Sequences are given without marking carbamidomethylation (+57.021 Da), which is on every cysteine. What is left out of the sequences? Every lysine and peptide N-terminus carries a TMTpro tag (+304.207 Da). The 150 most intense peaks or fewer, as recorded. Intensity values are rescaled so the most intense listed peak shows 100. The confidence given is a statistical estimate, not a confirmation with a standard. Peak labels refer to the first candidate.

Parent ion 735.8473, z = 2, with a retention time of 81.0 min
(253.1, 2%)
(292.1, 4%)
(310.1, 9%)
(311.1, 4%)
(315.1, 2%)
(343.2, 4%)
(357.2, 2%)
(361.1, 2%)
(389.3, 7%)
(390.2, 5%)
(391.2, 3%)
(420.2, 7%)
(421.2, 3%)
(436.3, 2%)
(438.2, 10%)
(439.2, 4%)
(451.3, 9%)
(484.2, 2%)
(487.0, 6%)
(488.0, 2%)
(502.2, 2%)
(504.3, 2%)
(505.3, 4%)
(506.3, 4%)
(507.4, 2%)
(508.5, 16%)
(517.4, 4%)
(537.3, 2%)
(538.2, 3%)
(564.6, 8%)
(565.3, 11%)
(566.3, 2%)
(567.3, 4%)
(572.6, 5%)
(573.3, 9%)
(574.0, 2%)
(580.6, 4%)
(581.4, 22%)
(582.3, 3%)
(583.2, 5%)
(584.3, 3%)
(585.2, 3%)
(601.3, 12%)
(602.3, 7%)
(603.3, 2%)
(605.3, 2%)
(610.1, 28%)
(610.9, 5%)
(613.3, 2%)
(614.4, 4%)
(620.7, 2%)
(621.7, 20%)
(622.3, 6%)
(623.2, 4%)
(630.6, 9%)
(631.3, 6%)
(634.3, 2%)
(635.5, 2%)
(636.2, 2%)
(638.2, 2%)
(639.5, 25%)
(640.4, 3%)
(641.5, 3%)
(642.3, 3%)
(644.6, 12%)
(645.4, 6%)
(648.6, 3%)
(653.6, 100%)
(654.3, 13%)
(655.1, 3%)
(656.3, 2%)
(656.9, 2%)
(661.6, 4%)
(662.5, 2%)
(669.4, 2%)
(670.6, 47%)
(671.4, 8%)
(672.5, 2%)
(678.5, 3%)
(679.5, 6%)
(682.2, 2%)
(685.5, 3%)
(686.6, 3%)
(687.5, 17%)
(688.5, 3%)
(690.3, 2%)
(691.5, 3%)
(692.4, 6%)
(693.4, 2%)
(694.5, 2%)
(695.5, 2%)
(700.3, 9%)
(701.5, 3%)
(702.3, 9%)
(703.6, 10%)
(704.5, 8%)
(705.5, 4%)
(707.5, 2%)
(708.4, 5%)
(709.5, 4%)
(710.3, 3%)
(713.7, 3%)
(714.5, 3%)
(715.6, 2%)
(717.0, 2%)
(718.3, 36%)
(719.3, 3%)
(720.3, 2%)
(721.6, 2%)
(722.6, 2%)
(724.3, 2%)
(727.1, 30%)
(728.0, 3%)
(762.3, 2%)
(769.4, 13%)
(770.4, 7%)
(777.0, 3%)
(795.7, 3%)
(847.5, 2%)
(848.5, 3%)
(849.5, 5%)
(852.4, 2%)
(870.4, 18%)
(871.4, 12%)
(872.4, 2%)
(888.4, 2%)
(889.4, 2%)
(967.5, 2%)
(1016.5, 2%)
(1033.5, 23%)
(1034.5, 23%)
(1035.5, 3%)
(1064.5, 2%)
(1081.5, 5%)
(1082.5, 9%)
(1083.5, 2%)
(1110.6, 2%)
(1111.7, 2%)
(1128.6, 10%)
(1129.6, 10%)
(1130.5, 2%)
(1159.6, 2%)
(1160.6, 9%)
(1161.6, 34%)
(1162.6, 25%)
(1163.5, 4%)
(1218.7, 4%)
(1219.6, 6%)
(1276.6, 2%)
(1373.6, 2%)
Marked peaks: y2 253.1, y3 310.1, y4 438.2, y5 601.3, y6 702.3, y7 888.4, b3 769.4, b4 870.4, b5 1033.5, b6 1161.6, b7 1218.7, y3-H2O 292.1, y8-NH3 1034.5, b2-H2O 565.3, precursor-H2O 2+ 727.1, y4 M+1 439.2, b2-H2O M+1 566.3, b3 M+1 770.4, b4 M+1 871.4, y8-NH3 M+1 1035.5, b6 M+1 1162.6
Leading candidate: DYWTYQGSF
Assignment confidence: 0.99
Alternatives: none
Chemical formula: C64[13C]7H92N12[15N]2O20; Calculated mass: 1469.6788 Da; Mass error: +0.9 ppm; Intensity explained: 25%; Bonds covered: 6 of 8; Protein: Carbonic anhydrase 3 (CA3, P07451); Protein positions: 189-197; Protein's organism: Homo sapiens; Neutral mass: 1469.680 Da

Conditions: The sample originates from Homo sapiens. The protein sample was treated with trypsin for digestion. Instrument: Orbitrap Eclipse (fragmentation by CID). The fragment scans are low resolution (about ±0.5 m/z).